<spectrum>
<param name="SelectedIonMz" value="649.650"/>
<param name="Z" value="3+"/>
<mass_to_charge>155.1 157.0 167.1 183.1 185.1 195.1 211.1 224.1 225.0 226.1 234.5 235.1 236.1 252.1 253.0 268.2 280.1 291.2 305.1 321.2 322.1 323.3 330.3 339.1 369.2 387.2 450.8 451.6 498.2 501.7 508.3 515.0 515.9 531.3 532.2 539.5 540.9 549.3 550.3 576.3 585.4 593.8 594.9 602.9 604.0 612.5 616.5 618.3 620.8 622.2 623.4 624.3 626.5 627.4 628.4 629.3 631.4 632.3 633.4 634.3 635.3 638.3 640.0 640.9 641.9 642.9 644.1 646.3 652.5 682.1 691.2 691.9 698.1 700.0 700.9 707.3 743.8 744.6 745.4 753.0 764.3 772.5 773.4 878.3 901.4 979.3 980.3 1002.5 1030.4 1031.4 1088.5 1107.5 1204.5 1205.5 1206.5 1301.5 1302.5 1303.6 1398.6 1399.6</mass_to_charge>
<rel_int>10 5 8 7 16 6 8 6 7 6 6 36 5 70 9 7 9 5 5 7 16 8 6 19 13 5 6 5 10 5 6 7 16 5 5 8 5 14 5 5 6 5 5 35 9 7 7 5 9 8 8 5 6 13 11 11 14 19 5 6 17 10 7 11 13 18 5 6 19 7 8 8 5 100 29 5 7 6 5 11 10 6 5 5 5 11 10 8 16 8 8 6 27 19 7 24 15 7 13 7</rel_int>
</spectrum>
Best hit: NHSPLPPPQTNHEEPSR(+10.01)
Probability: 99%
Also possible: nothing close
PTMs: a heavy SILAC label on R17
Monoisotopic mass: 1945.9270 Da
Matched intensity: 46%
Bond coverage: 13 of 16
Organism: Homo sapiens
Observed mass: 1945.928 Da
Explained peaks:
167.1	y1-H2O
185.1	y1
224.1	a2
235.1	b2-NH3
252.1	b2
322.1	b3-NH3
339.1	b3
369.2	y3
498.2	y4
531.3	b5-H2O
549.3	b5
550.3	b5 13C
602.9	y10(2+)
618.3	a6
627.4	y5
646.3	b6
700.0	y12(2+)
764.3	y6
878.3	y7
979.3	y8
1107.5	y9
1204.5	y10
1205.5	y10 13C
1301.5	y11
1302.5	y11 13C
1398.6	y12
1399.6	y12 13C

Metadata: Derived from Homo sapiens. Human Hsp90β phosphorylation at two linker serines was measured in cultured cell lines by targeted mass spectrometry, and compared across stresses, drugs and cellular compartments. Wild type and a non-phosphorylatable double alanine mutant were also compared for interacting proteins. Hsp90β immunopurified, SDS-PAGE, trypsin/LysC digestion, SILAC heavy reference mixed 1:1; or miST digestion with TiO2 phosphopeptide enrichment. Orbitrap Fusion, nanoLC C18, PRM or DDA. Acquired on Orbitrap Fusion. Low-resolution MS/MS; allow 0.5 m/z on fragment masses.